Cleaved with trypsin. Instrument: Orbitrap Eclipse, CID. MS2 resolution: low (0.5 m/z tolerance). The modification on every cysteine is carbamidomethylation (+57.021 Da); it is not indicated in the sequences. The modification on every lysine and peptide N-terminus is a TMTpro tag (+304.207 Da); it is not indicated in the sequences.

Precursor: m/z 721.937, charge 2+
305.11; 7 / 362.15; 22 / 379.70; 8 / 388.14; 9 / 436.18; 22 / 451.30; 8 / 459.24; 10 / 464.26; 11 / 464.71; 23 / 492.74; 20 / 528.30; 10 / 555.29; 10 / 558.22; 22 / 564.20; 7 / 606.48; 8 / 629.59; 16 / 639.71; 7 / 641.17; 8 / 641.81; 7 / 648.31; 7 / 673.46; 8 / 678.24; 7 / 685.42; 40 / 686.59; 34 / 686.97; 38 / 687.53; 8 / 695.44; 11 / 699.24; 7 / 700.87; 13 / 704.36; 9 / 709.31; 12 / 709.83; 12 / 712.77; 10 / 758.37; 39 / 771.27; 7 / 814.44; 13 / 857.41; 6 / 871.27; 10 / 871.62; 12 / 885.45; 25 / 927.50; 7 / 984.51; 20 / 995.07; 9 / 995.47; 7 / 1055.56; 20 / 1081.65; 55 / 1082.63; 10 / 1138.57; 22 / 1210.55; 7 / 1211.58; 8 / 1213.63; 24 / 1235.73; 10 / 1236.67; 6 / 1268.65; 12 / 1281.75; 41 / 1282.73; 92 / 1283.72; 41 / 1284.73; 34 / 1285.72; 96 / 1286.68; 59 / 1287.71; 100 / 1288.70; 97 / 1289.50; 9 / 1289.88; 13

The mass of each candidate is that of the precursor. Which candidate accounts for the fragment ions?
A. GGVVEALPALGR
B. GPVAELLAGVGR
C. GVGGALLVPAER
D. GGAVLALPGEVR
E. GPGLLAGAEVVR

The answer is B. The number of matched b and y ions is 4 for A, 16 for B, 3 for C, 3 for D and 10 for E.

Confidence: 99%
Peak assignments:
* 362.15 = b1
* 388.14 = y4
* 459.24 = y5 or b2
* 492.74 = y10++
* 555.29 = y6-NH3
* 558.22 = b3
* 685.42 = y7
* 712.77 = p-H2O++
* 758.37 = b5
* 814.44 = y8
* 885.45 = y9
* 984.51 = y10 or b7
* 1055.56 = b8
* 1081.65 = y11
* 1082.63 = y11 M+1
* 1211.58 = b10
* 1268.65 = b11